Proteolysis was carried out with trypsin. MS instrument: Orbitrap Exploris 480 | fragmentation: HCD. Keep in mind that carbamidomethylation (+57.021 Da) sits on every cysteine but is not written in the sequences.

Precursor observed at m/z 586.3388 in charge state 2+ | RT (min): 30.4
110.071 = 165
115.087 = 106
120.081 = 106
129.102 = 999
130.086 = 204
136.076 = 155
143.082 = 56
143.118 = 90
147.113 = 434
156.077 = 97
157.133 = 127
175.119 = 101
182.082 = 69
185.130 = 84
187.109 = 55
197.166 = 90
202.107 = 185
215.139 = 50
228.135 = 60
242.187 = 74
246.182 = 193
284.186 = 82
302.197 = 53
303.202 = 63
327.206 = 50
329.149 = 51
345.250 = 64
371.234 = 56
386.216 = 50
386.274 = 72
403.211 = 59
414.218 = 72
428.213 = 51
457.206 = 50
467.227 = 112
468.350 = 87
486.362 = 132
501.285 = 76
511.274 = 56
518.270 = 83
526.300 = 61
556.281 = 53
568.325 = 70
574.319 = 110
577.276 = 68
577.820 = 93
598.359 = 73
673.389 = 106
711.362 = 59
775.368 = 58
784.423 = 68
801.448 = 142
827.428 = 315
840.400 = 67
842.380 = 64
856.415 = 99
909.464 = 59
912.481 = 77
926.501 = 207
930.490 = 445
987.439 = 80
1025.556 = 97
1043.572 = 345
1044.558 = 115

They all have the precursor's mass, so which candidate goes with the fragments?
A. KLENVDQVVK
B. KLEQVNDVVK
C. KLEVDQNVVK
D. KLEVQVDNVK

Pick B, KLEQVNDVVK.

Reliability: near certain, 99%
Ions assigned:
y1-H2O	129.102
y1-NH3	130.086
y1	147.113
int QV	228.135
b2	242.187
y2	246.182
y3	345.250
b3	371.234
b7++	414.218
int VNDV	428.213
int QVND	457.206
y5	574.319
parent-NH3++	577.820
b5	598.359
y6	673.389
y7-NH3	784.423
y7	801.448
b7	827.428
b8-NH3	909.464
y8-H2O	912.481
b8	926.501
y8	930.490
b9	1025.556
y9	1043.572